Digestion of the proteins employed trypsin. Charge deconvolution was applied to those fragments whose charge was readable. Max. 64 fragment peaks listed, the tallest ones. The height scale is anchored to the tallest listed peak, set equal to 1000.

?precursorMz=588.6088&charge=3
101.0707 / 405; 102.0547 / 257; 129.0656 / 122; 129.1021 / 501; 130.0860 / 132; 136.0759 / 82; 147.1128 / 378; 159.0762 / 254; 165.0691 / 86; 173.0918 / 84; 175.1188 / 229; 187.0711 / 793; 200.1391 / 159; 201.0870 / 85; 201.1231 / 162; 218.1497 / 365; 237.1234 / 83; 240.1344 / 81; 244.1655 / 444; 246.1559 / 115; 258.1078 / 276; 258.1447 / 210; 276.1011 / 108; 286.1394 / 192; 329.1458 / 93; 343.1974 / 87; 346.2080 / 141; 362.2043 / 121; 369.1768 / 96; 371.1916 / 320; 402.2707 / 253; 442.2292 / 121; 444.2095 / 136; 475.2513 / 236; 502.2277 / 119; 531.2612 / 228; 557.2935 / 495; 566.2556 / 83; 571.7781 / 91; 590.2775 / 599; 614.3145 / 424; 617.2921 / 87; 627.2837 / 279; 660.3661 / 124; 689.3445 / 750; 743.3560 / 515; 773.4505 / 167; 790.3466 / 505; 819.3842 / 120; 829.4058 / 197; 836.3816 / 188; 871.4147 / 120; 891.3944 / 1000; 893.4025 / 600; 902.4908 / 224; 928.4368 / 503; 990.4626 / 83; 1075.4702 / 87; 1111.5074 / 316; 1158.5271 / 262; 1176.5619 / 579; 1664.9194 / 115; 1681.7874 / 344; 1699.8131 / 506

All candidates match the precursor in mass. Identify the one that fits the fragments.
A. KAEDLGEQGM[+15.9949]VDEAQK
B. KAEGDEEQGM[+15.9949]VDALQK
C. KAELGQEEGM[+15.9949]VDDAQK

KAEDLGEQGM[+15.9949]VDEAQK, candidate A.

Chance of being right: 99%
Matched peaks:
101.0707	immonium Q
102.0547	immonium E
129.1021	y1-18
130.0860	y1-17
147.1128	y1
200.1391	b2
258.1447	y2-17
286.1394	int. DLG
329.1458	int. EAQ
346.2080	y3
444.2095	b4
475.2513	y4
502.2277	y9-18^2+
557.2935	b5
590.2775	y5
614.3145	b6
689.3445	y6
743.3560	b7
829.4058	y8-64
836.3816	y7
871.4147	b8
893.4025	y8
928.4368	b9
1075.4702	b10